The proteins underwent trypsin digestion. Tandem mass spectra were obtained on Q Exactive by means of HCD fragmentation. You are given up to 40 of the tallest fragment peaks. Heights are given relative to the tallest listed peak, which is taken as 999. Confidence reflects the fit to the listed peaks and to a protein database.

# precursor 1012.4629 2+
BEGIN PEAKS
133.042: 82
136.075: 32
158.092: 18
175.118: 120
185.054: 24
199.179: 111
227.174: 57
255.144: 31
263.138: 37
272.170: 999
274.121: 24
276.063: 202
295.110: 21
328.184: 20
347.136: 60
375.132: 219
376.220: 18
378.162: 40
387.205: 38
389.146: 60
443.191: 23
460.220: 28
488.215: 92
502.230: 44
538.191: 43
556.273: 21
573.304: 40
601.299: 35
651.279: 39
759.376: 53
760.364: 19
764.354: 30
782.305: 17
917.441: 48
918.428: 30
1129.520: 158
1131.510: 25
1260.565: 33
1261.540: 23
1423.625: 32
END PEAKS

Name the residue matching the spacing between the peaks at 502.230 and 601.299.
Spacing 99.069 -> valine (V), residue mass 99.068.

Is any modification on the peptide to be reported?
Yes; carbamidomethylation on C3.

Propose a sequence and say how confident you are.
LIC[+57.0215]DVYMPDGTPFAGDPR - 99%

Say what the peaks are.
y1 175.118, y2 272.170, y7 759.376, y9 917.441, y11 1129.520, y12 1260.565, y13 1423.625, b2 227.174, b3 387.205, b4 502.230, b5 601.299, b6 764.354, y1-NH3 158.092, y2-NH3 255.144, a2 199.179, a5 573.304, internal VY 263.138, internal IC[+57.0215] 274.121, internal C[+57.0215]D 276.063, internal YM 295.110, internal C[+57.0215]DV 375.132, internal DVY 378.162, internal IC[+57.0215]D 389.146, internal IC[+57.0215]DV 488.215, internal C[+57.0215]DVY 538.191, imm. C(cam) 133.042, imm. Y 136.075

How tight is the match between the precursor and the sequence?
Calculated m/z: 1012.4662; error: -3.3 ppm.

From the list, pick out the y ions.
y1, y2, y7, y9, y11, y12 and y13.

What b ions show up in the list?
b2, b3, b4, b5 and b6.